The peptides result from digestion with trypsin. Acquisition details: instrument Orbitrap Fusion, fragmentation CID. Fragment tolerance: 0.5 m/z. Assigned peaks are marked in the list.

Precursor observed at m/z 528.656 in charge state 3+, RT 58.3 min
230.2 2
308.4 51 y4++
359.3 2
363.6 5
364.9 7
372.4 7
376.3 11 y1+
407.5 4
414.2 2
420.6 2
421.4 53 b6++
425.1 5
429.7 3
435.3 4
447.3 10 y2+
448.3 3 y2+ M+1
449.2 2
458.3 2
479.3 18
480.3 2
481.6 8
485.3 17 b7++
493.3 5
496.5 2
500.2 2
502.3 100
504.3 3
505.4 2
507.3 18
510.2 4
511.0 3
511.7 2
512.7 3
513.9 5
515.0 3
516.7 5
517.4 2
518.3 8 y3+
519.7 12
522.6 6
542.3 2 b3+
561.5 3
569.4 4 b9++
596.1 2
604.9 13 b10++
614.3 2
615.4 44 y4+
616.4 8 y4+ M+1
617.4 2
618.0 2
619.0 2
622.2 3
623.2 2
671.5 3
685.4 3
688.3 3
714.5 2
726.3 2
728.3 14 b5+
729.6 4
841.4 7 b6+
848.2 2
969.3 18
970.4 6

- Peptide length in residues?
  The peptide is 11 residues long.

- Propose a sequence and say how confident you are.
  1. [+229.1629]-LAQEGLQPAAK[+229.1629]: 0.99

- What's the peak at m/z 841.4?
  Peak at m/z 841.4, assigned b6+: the first 6 residues (LAQEGL), charge 1+.

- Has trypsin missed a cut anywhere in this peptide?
  Zero.

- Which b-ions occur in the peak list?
  b3, b5, b6, b7, b9 and b10.

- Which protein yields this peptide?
  Nesprin-3 (SYNE3, Q6ZMZ3), residues 354 to 364.